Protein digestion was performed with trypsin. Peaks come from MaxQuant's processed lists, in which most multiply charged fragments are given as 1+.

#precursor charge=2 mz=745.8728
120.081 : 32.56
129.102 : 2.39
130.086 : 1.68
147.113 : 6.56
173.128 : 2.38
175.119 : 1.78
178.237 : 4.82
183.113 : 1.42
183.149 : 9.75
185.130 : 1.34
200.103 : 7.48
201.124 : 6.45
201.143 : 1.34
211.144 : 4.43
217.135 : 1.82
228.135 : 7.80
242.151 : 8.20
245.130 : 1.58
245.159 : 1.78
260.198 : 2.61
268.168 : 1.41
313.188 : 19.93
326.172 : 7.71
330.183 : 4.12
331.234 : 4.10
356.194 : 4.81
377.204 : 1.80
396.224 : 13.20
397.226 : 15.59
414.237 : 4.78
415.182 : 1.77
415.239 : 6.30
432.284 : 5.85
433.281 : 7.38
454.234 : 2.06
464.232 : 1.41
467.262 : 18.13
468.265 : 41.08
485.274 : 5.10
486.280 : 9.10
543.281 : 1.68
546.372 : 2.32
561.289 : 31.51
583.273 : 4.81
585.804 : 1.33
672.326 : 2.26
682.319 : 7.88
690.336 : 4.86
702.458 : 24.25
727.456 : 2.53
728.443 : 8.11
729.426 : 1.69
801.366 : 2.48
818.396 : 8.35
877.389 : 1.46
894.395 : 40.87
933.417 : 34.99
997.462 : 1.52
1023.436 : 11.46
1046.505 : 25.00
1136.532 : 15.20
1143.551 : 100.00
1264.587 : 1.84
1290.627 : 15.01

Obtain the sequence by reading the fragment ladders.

Given a precursor m/z of 745.8728 and a charge of 2+, the neutral mass equals 1489.731 Da.

y ions in order from the C-terminus, measured from water plus a proton (19.018):
y1 147.113: +128.095 = K
y3 377.204: +230.091 = possibly E + T, or M + V
y4 464.232: +87.028 = S
y5 561.289: +97.057 = P
y6 690.336: +129.047 = E
y7 818.396: +128.060 = Q
y8 933.417: +115.021 = D
y9 1046.505: +113.088 = L/I
y10 1143.551: +97.046 = P
y11 1290.627: +147.076 = F
Gap between the last y ion and the whole peptide (MH+): 200.11 = possibly L/I + S, or T + V

Together the steps give <gap 200.11>FPLDQEPS<gap 230.091>K, with each open stretch written as its mass. L = Leu or Ile.

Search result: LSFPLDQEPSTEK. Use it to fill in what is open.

LS weighs 200.116, for the gap of 200.11.
TE weighs 230.090, for the gap of 230.091.
Peptide mass: 1489.730 Da (calculated).

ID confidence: 0.99
Assigned peaks:
120.081 → immonium F
129.102 → y1-18
130.086 → y1-17
147.113 → y1
173.128 → a2
183.113 → b2-18
183.149 → internal PL-28
201.124 → b2
211.144 → internal PL
217.135 → internal FP-28
245.130 → internal FP
326.172 → internal PLD
330.183 → b3-18
377.204 → y3
415.182 → internal EPST
454.234 → internal PLDQ
464.232 → y4
543.281 → y5-18
561.289 → y5
583.273 → internal PLDQE
672.326 → y6-18
690.336 → y6
801.366 → y7-17
818.396 → y7
933.417 → y8
1046.505 → y9
1143.551 → y10
1290.627 → y11